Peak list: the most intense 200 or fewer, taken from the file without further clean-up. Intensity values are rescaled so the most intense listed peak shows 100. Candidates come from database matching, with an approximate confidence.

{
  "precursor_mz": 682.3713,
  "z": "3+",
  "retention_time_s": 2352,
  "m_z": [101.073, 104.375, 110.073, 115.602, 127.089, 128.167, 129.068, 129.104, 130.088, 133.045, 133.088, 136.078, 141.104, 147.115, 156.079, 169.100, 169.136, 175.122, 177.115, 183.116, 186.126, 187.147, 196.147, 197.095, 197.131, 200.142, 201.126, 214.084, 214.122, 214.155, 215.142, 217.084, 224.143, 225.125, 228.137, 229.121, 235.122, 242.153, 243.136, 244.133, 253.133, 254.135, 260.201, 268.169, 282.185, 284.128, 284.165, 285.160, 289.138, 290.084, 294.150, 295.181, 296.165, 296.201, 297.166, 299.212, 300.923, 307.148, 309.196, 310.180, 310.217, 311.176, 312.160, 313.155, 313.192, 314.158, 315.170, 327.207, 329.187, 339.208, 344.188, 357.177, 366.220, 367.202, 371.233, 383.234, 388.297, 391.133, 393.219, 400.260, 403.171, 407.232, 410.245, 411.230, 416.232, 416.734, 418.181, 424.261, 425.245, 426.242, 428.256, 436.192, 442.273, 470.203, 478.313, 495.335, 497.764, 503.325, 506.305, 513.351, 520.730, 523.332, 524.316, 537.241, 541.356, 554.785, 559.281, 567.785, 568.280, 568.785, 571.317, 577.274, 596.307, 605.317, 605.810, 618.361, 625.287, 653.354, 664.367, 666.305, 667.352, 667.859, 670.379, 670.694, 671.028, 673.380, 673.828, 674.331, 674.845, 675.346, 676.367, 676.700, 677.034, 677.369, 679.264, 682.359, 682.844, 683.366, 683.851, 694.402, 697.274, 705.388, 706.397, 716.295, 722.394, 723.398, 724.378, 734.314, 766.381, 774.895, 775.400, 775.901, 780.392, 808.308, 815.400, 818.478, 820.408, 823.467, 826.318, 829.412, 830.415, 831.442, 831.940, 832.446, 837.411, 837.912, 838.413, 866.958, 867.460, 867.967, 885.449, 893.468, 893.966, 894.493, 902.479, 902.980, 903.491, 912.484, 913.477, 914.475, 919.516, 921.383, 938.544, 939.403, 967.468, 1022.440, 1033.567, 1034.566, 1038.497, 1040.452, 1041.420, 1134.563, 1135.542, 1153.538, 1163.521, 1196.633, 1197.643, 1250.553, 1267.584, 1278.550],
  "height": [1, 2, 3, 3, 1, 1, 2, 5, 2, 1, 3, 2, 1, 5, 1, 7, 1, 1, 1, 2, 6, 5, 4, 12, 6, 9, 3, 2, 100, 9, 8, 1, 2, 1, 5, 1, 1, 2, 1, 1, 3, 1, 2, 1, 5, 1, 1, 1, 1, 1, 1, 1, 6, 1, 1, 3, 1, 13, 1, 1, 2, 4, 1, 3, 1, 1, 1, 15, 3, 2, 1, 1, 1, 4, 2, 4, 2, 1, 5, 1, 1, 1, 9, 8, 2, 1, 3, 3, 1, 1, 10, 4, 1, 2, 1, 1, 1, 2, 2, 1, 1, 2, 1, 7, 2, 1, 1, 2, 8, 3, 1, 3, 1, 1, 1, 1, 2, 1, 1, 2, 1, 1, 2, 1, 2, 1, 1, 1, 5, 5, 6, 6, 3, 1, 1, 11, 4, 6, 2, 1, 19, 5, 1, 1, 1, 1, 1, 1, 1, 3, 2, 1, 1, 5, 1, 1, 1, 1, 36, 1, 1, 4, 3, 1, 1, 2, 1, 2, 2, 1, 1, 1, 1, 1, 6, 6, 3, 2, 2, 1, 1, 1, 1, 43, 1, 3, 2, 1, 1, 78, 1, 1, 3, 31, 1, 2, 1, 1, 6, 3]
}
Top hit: QIAALTNHYNTISDDKLK (90%)
Mods: none
Calculated mass: 2044.0589 Da
Explained intensity: 16%
Measured neutral mass: 2044.092 Da
Residues whose order the peaks leave open: Q1-I2
What each peak is:
ion	m/z
y_1	147.115
y_2	260.201
y_3	388.297
y_4	503.325
y_5	618.361
y_6	705.388
y_7	818.478
y_8	919.516
y_9	1033.567
y_10	1196.633
y_11^2	667.352
y_12^2	724.378
y_13^2	774.895
y_14^2	831.442
y_15^2	866.958
y_16^2	902.479
b_2	242.153
b_3	313.192
b_15^2	829.412
y_1-18	129.104
y_1-17	130.088
y_6-18^2	344.188
y_13-17^2	766.381
b_2-18	224.143
b_2-17	225.125
b_3-18	295.181
b_3-17	296.165
b_4-18	366.220
b_4-17	367.202
b_7-18	694.402
b_8-18^2	416.232
b_9-18^2	497.764
b_10-18^2	554.785
b_11-18^2	605.317
b_11-17^2	605.810
b_15-18^2	820.408
a_1	101.073
a_2	214.155
prec-18^3	676.367
Imm-H	110.073
Imm-Y	136.078
b_3-17 13C	297.166
b_8-18^2 13C	416.734
y_11^2 13C	667.859
prec-18^3 13C	676.700
prec-18^3 13C2	677.034
prec-18^3 13C3	677.369
y_6 13C	706.397
y_13^2 13C	775.400
y_13^2 13C2	775.901
y_14^2 13C	831.940
y_14^2 13C2	832.446
y_15^2 13C	867.460
y_15^2 13C2	867.967
y_16^2 13C	902.980
y_9 13C	1034.566
y_10 13C	1197.643

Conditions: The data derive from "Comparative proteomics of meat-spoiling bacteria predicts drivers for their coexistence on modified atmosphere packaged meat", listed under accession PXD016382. Sample conditions: material: bacterial cells; medium: meat simulation medium; time: exponential growth phase. Enzyme: trypsin. Fragmentation by HCD; spectra measured on Q Exactive HF-X.